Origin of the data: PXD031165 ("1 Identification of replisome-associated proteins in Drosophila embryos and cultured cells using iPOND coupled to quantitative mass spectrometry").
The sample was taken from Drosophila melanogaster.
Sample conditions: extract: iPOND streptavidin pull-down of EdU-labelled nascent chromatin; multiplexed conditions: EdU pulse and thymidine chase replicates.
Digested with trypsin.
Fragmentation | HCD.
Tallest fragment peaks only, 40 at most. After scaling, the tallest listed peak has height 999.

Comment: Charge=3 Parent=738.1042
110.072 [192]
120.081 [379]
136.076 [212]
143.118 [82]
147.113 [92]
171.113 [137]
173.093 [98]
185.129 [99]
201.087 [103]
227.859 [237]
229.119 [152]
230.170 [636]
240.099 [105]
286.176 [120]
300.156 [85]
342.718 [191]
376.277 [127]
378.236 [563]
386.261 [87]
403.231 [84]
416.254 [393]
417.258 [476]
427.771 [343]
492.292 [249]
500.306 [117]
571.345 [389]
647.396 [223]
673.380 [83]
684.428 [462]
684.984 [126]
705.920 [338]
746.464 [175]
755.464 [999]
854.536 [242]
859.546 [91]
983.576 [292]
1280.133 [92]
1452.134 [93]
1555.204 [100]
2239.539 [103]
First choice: [+229.1629]-AQAAIAVEVAEALVK[+229.1629]AAE
Match confidence: 99%
Calculated monoisotopic mass: 2211.2880 Da | Share of listed intensity explained: 42% | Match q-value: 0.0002 | Protein: ATP synthase F(1) complex subunit delta, mitochondrial (ATPsyndelta, Q9W2X6) | Location: 140-157 | Taxon: Drosophila melanogaster | Measured neutral mass: 2211.291 Da | Stretches of unproven order: A1-A3, V9-A12, K15-E18
Peak identities:
y2-18: 201.087
whole tag: 230.170
int AVE: 300.156
b3: 500.306
b4: 571.345
y4: 647.396
b5: 684.428
y5: 746.464
b6: 755.464
b7: 854.536
y6: 859.546
b8: 983.576